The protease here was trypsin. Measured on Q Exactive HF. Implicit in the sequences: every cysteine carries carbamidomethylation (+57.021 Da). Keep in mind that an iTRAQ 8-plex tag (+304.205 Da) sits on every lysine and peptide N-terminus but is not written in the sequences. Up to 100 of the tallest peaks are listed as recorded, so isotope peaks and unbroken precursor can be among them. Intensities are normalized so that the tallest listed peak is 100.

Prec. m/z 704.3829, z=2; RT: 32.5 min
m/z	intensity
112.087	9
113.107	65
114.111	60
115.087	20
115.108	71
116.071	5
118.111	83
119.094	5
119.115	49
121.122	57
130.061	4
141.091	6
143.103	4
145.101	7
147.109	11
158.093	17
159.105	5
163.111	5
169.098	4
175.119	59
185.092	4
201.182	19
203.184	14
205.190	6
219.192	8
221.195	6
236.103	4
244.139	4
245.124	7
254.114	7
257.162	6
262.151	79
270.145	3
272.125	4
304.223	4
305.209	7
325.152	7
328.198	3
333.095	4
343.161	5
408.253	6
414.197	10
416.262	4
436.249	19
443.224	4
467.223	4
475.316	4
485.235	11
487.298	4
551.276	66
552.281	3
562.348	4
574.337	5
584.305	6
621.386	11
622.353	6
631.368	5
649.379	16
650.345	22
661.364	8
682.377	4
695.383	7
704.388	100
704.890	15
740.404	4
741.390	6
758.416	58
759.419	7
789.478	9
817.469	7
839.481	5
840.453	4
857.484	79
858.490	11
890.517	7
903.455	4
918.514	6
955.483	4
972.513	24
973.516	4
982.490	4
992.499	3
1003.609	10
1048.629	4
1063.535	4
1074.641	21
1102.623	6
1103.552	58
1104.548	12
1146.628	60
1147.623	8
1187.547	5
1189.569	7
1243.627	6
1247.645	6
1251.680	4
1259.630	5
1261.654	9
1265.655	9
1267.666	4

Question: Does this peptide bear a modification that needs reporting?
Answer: Negative.

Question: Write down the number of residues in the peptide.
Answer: 11 residues in total.

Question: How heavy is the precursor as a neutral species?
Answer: First m/z − 1.00728, then × 2: 1406.751 Da.

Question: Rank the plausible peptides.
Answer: MDVPSSAAAVR 99%

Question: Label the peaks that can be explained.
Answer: imm R-NH3 at 112.087, tag reporter at 113.107, tag reporter at 114.111, tag reporter at 115.108, tag reporter at 118.111, tag reporter at 119.115, tag reporter at 121.122, y1-NH3 at 158.093, y1 at 175.119, PS internal at 185.092, PSS-H2O internal at 254.114, y2-NH3 at 257.162, PSS internal at 272.125, y3-NH3 at 328.198, PSSA internal at 343.161, a1 at 408.253, PSSAA internal at 414.197, y4 at 416.262, b1 at 436.249, PSSAAA internal at 485.235, y5 at 487.298, b2 at 551.276, b2 M+1 at 552.281, y6 at 574.337, a3 at 622.353, b3 at 650.345, y7 at 661.364, prec-H2O²⁺ at 695.383, y8-H2O at 740.404, y8-NH3 at 741.390, y8 at 758.416, y8 M+1 at 759.419, y9-H2O at 839.481, y9-NH3 at 840.453, y9 at 857.484, y9 M+1 at 858.490, b6-H2O at 903.455, y10-NH3 at 955.483, y10 at 972.513, y10 M+1 at 973.516, b7 at 992.499, b8 at 1063.535

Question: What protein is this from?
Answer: NADP-dependent oxidoreductase domain-containing protein (LOC106503221, A0A452FEU7), residues 55 to 65 (not unique: other genes encoding it, 1).

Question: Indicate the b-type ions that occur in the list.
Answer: b1, b2, b3, b7 and b8.

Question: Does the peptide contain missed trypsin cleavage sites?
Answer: No site was missed.

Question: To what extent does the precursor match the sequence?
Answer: Calculated m/z 704.3820 implies an error of +1.3 ppm.